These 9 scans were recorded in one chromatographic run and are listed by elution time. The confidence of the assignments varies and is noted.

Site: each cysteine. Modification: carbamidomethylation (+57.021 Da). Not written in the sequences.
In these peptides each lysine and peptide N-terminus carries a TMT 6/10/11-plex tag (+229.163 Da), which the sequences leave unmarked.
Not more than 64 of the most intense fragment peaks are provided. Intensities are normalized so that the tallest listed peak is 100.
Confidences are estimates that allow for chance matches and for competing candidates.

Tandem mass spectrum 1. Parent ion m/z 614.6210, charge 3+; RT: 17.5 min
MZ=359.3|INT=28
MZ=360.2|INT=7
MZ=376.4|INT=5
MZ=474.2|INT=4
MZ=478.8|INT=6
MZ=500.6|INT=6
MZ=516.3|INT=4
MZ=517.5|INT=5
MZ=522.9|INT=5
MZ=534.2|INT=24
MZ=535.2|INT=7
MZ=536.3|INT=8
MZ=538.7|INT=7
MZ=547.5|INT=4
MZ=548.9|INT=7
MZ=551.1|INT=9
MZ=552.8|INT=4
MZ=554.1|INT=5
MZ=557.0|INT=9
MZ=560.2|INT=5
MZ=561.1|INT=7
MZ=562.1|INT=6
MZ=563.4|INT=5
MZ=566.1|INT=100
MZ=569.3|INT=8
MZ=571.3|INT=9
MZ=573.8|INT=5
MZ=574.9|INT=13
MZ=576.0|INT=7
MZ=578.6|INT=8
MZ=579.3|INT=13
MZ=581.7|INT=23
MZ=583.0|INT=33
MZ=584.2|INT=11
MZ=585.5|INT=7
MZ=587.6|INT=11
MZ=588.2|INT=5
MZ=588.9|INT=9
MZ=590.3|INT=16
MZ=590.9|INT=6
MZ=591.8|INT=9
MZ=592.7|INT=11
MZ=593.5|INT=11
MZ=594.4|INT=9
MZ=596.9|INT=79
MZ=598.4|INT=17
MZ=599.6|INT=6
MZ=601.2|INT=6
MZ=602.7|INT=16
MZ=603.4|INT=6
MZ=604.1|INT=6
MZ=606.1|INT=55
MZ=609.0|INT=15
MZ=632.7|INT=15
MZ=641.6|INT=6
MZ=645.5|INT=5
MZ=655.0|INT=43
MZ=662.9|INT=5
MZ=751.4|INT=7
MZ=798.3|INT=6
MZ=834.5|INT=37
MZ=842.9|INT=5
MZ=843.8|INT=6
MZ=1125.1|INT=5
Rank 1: ERSDSGGSSSEPFDR
Est. probability: 0.90
Mods: only the fixed ones | Calculated monoisotopic mass: 1840.8390 Da | Precursor mass error: +1.2 ppm | Species: Homo sapiens | Neutral mass: 1840.841 Da | Order not fixed by the main ion series: R2-D4, S5-S10, P12-D14
Ion assignments: 655.0 b11 2+, 834.5 b14 2+, 359.3 b1, 534.2 y4, 590.3 b10 2+, 609.0 p-H2O 3+, 584.2 b3-H2O, 535.2 y4 iso1, 360.2 b1 iso1, 563.4 y11 2+, 516.3 y4-H2O

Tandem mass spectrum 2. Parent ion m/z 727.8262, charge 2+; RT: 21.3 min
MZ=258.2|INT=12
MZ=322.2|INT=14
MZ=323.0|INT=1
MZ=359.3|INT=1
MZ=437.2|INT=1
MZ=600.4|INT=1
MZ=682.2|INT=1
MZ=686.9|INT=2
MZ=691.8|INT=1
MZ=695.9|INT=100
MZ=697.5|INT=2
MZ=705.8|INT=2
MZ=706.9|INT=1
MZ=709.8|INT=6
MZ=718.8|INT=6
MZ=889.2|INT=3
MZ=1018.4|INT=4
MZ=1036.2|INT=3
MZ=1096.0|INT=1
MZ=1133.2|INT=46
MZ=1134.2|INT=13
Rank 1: CIQEEEDM(ox)R
Est. probability: 0.90
Mods: oxidation on M8 | Calculated monoisotopic mass: 1453.6380 Da | Precursor mass error: -0.1 ppm | Species: Homo sapiens | Neutral mass: 1453.638 Da | Order not fixed by the main ion series: C1-E5, M8-R9
Ion assignments: 1133.2 b7, 322.2 y2, 1134.2 b7 iso1, 718.8 p-H2O 2+, 1018.4 b6, 889.2 b5, 437.2 y3

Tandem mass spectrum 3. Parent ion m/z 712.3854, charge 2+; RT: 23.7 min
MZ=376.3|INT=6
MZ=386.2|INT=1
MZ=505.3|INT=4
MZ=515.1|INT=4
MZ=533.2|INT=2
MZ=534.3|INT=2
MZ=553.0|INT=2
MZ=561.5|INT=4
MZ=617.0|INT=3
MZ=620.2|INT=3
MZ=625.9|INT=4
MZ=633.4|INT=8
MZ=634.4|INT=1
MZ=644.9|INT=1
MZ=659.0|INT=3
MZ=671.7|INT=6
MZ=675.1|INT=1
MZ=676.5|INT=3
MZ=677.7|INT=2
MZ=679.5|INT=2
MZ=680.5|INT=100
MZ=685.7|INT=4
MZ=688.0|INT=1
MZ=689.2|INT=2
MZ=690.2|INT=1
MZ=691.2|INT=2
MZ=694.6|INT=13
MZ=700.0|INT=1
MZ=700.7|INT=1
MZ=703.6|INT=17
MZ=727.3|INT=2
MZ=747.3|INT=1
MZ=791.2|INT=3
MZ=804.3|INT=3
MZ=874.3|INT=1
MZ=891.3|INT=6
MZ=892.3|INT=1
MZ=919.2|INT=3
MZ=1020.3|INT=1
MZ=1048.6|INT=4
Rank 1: NNM(ox)ADVSAK
Est. probability: 0.70
Alternatives: M(ox)REQEEK (0.10)
Neutral mass: 1422.756 Da
Ion assignments (best match): 703.6 p-H2O 2+, 633.4 y4, 376.3 y1, 1048.6 b8, 791.2 b5, 676.5 b4, 634.4 y4 iso1

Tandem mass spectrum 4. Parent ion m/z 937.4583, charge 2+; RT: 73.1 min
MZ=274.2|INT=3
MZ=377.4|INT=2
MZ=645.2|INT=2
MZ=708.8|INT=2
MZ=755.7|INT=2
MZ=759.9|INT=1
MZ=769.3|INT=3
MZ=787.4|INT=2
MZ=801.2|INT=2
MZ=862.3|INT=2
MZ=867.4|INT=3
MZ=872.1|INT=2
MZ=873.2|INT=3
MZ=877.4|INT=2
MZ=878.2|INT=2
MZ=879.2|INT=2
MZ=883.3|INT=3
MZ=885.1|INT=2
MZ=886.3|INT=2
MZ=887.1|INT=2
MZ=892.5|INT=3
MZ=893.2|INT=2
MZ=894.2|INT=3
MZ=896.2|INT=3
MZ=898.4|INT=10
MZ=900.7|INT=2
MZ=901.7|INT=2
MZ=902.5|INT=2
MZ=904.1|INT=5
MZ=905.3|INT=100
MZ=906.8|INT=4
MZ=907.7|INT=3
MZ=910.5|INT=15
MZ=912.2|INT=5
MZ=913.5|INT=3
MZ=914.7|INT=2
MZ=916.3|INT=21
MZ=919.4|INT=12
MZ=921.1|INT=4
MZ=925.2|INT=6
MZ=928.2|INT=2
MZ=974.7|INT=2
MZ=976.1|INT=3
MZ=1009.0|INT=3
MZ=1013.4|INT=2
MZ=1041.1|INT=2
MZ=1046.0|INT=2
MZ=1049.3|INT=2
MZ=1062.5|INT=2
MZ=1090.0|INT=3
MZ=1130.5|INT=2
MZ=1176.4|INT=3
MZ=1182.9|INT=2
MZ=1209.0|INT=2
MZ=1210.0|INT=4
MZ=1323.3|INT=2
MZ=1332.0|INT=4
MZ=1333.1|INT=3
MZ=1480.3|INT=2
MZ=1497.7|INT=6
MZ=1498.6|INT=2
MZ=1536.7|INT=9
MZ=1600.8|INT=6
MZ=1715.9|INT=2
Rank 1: M(ox)PEEEDEAPVLDVR
Est. probability: 0.90
Mods: oxidation on M1 | Calculated monoisotopic mass: 1872.8978 Da | Precursor mass error: +2.3 ppm | Species: Homo sapiens | Neutral mass: 1872.902 Da | Order not fixed by the main ion series: P2-D6, P9-D12, V13-R14
Ion assignments: 898.4 y8, 1497.7 y13, 1600.8 b12, 769.3 y7, 1176.4 b8, 976.1 b6, 274.2 y2, 1498.6 y13 iso1

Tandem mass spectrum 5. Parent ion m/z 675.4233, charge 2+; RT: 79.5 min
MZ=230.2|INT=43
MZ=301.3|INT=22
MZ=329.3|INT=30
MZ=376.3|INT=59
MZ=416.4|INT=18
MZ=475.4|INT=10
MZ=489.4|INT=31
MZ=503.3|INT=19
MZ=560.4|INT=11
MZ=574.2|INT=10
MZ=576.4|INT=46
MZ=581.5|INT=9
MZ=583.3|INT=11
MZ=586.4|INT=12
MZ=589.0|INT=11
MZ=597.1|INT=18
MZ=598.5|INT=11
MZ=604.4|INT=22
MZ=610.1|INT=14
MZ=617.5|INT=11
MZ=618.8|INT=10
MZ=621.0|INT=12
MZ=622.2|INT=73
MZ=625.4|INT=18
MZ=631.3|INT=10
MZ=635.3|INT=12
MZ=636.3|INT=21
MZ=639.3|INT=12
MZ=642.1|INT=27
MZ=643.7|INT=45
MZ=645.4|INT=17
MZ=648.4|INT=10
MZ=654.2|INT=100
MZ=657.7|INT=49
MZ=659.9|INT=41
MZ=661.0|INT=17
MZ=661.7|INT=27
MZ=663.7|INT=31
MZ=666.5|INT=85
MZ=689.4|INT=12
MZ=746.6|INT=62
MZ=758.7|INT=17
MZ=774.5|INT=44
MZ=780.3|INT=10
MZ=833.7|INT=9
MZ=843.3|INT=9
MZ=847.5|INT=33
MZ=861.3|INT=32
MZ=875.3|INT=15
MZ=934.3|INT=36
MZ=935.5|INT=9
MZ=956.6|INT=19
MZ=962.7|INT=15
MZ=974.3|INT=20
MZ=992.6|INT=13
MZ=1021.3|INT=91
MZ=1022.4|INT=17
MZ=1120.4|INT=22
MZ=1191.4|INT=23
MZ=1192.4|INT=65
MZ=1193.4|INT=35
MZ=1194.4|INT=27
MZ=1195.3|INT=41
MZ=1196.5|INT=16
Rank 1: VSSTGLSLK
Est. probability: 0.99
Mods: only the fixed ones | Calculated monoisotopic mass: 1348.8332 Da | Precursor mass error: -0.8 ppm | Species: Homo sapiens | Neutral mass: 1348.832 Da | Order not fixed by the main ion series: none
Ion assignments: 1021.3 y8, 666.5 p-H2O 2+, 746.6 y5, 376.3 y1, 576.4 y3, 774.5 b6, 934.3 y7, 847.5 y6, 861.3 b7, 489.4 y2, 329.3 b1, 301.3 a1, 604.4 b4, 503.3 b3, 956.6 b8-H2O, 416.4 b2, 1022.4 y8 iso1, 689.4 y4, 586.4 b4-H2O, 475.4 a3

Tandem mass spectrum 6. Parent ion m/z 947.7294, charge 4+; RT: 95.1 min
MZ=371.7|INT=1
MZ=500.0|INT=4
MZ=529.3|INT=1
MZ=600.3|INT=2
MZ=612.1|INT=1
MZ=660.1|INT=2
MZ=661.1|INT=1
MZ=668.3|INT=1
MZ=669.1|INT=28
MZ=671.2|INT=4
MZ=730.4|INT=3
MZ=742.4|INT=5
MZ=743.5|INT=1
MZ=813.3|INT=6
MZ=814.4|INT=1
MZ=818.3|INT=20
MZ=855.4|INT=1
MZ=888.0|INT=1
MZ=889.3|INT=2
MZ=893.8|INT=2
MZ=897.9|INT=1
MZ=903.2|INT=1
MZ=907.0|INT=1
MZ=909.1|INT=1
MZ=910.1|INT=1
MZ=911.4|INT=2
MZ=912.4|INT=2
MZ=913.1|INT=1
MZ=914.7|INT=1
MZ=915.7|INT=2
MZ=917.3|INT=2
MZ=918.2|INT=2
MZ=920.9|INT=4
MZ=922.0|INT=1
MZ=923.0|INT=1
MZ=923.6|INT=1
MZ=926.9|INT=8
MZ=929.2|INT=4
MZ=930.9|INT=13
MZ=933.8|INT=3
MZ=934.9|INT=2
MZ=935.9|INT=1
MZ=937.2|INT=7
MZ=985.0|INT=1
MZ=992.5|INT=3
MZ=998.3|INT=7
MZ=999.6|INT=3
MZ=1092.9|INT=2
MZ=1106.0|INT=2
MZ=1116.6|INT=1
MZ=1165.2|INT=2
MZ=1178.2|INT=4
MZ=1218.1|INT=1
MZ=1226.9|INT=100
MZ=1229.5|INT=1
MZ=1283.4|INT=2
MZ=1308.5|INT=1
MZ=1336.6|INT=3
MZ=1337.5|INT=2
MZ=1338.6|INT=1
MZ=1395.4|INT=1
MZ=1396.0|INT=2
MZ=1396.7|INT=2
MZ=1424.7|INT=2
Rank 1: DLAAAAAQGPQLPPPQAQPQPSGTGGGVSGQDRYDR
Est. probability: 0.90
Mods: only the fixed ones | Calculated monoisotopic mass: 3786.8877 Da | Precursor mass error: +0.2 ppm | Species: Homo sapiens | Neutral mass: 3786.888 Da | Order not fixed by the main ion series: D1-A4, Q8-G9, P10-L12, P14-Q18, P19-V28, S29-R36
Ion assignments: 1226.9 y24 2+, 669.1 b12 2+, 818.3 y24 3+, 930.9 y27 3+, 998.3 b9, 813.3 b7, 742.4 b6, 1178.2 y23 2+, 671.2 b5, 1336.6 b12, 992.5 y29 3+, 917.3 y18 2+, 1396.7 b28 2+, 600.3 b4, 1337.5 b12 iso1, 814.4 b7 iso1, 743.5 b6 iso1

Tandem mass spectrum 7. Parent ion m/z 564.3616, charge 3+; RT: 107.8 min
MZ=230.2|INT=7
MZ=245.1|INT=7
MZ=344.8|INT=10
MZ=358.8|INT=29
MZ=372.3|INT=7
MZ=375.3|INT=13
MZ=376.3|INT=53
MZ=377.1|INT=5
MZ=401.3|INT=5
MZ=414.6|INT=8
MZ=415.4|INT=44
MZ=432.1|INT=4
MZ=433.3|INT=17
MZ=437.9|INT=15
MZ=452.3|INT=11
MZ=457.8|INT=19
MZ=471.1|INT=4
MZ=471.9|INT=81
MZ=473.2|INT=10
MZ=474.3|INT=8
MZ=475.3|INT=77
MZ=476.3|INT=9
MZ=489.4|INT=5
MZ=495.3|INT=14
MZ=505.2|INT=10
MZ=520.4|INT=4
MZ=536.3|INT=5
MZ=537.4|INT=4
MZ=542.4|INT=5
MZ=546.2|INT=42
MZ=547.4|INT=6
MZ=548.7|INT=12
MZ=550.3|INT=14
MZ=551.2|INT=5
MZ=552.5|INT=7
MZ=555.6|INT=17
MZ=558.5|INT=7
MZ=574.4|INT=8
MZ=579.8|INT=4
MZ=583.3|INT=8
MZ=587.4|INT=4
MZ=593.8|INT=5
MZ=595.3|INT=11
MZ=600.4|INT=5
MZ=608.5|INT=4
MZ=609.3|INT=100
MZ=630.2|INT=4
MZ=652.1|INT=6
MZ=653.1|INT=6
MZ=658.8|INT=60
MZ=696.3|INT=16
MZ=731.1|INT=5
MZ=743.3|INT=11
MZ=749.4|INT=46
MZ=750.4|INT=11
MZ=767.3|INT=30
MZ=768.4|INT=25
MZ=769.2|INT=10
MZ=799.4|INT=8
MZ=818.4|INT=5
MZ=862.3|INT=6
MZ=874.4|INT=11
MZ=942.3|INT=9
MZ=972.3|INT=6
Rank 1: KEILPFEK
Est. probability: 0.99
Mods: only the fixed ones | Calculated monoisotopic mass: 1690.0638 Da | Precursor mass error: -0.5 ppm | Species: Homo sapiens | Neutral mass: 1690.063 Da | Order not fixed by the main ion series: none
Ion assignments: 471.9 b4 2+, 658.8 b7 2+, 376.3 y1, 749.4 y4, 415.4 b3 2+, 358.8 b2 2+, 375.3 y4 2+, 750.4 y4 iso1, 505.2 y2, 593.8 b6 2+, 377.1 y1 iso1, 587.4 b1, 520.4 b5 2+

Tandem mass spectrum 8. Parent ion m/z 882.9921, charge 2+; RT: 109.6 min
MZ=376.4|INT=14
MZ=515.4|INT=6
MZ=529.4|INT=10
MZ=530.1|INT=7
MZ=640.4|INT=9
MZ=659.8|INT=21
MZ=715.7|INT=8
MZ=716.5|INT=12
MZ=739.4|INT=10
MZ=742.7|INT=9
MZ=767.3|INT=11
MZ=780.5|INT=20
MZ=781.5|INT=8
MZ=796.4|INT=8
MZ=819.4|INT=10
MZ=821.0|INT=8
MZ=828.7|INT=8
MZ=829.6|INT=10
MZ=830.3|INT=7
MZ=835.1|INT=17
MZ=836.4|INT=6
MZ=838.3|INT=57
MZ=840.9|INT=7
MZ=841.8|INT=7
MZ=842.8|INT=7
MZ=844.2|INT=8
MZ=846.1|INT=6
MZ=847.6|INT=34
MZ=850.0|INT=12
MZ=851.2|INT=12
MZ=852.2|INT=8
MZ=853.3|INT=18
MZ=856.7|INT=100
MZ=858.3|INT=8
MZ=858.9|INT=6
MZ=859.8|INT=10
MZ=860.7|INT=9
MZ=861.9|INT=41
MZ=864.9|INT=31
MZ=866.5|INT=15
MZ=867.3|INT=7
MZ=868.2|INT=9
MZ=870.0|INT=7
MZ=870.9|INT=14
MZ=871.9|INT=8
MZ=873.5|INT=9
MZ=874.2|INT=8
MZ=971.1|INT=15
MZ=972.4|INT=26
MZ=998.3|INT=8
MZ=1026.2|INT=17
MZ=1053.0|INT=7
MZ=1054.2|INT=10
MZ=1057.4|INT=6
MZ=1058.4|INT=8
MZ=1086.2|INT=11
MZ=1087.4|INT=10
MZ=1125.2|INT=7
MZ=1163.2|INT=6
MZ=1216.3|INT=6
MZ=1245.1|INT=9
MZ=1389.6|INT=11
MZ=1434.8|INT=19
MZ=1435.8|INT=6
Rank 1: TPVLVGSDEFDK
Est. probability: 0.90
Mods: only the fixed ones | Calculated monoisotopic mass: 1763.9711 Da | Precursor mass error: -0.8 ppm | Species: Homo sapiens | Neutral mass: 1763.970 Da | Order not fixed by the main ion series: P2-L4, S7-D8, E9-D11
Ion assignments: 1434.8 y11, 1026.2 y7, 1389.6 b11, 767.3 y4, 739.4 b5, 640.4 b4, 796.4 b6, 1435.8 y11 iso1

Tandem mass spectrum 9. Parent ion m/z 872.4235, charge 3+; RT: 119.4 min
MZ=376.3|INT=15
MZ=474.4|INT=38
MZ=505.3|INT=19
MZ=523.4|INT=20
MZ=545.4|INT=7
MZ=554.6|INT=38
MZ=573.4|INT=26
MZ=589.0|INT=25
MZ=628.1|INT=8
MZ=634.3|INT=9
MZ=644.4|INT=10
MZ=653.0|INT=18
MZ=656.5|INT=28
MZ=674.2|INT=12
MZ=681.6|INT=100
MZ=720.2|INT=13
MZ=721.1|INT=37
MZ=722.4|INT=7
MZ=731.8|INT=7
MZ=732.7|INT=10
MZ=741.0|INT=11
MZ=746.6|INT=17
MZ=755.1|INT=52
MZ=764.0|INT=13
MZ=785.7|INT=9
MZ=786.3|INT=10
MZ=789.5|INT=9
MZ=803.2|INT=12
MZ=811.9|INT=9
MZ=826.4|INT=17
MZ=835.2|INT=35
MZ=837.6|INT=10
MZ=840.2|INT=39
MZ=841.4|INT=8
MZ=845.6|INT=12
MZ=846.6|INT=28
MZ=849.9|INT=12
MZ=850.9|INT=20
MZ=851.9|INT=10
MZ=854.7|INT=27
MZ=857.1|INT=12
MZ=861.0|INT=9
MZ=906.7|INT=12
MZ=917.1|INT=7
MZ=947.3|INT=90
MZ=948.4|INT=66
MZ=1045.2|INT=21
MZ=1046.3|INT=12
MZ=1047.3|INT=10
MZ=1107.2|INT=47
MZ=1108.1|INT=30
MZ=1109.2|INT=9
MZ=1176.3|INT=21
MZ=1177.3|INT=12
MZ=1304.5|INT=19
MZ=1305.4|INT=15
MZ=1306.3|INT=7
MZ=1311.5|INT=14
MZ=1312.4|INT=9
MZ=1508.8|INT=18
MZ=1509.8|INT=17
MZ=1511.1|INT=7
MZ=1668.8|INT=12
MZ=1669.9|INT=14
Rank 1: MIVTENQMQGFCPESEEK
Est. probability: 0.99
Mods: only the fixed ones | Calculated monoisotopic mass: 2614.2483 Da | Precursor mass error: +0.1 ppm | Species: Homo sapiens | Neutral mass: 2614.249 Da | Order not fixed by the main ion series: M1-V3, P13-E14
Ion assignments: 681.6 b10 2+, 947.3 y6, 948.4 y6 iso1, 755.1 b11 2+, 1107.2 y7, 554.6 y7 2+, 474.4 y6 2+ or b2, 721.1 y4, 835.2 b12 2+, 1108.1 y7 iso1, 656.5 y9 2+, 573.4 b3, 1176.3 b8, 1045.2 b7, 1304.5 b9, 505.3 y2, 653.0 b9 2+, 376.3 y1, 1305.4 b9 iso1, 1311.5 y9, 720.2 y10 2+, 1046.3 b7 iso1, 803.2 b5, 1177.3 b8 iso1, 849.9 y12 2+, 674.2 b4, 906.7 y13 2+, 1312.4 y9 iso1, 785.7 y11 2+, 634.3 y3, 917.1 b6

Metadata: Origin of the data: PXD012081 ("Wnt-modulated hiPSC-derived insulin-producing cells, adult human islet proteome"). Sampled organism(s): Homo sapiens. Enzyme: trypsin. Recorded with CID fragmentation (instrument: Orbitrap Fusion). Fragments were measured at unit resolution, so match them within 0.5 m/z.